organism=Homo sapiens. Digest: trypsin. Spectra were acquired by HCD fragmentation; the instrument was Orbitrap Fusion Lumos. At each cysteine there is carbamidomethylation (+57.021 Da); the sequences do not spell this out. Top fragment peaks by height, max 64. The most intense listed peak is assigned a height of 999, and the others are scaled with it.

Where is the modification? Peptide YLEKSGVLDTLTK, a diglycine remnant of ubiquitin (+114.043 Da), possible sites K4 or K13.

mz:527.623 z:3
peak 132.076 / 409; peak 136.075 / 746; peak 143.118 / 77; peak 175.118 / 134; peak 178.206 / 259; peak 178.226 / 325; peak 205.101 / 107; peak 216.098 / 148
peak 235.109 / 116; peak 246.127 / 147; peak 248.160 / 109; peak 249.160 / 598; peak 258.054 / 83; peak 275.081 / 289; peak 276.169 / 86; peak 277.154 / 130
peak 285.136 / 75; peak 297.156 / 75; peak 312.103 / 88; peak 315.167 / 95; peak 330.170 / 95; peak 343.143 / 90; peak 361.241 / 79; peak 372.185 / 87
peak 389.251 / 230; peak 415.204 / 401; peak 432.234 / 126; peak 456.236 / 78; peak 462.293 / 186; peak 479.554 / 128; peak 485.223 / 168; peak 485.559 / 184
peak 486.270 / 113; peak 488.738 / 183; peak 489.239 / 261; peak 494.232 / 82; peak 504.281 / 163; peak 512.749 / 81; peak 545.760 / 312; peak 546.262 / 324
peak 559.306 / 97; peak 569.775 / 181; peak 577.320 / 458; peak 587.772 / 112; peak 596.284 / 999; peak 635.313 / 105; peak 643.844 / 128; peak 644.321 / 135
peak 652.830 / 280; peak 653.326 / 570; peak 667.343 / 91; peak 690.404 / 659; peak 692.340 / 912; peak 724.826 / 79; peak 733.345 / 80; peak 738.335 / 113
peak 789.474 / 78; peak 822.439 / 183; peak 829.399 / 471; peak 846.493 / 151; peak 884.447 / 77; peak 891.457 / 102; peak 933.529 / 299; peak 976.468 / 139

Site: K4. Peptide: YLEK(+114.04)SGVLDTLTK. y5 at 577.320, y6 at 690.404 and y9 at 933.529 will fit K4 but will not fit K13.

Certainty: 0.99
Peak assignments: 248.160 (y2) | 361.241 (y3) | 462.293 (y4) | 577.320 (y5) | 690.404 (y6) | 789.474 (y7) | 846.493 (y8) | 933.529 (y9) | 277.154 (b2) | 891.457 (b7) | 667.343 (b11++) | 559.306 (y5-H2O) | 643.844 (y11-H2O++) | 249.160 (a2) | 486.270 (internal-K(+114.04)SGV) | 136.075 (immonium Y)
Probable co-eluting peptide: NCLTNFHGMDLTR (3+), giving 175.118 (y1) | 275.081 (b2) | 389.251 (y3) | 504.281 (y4) | 692.340 (y6) | 829.399 (y7) | 976.468 (y8)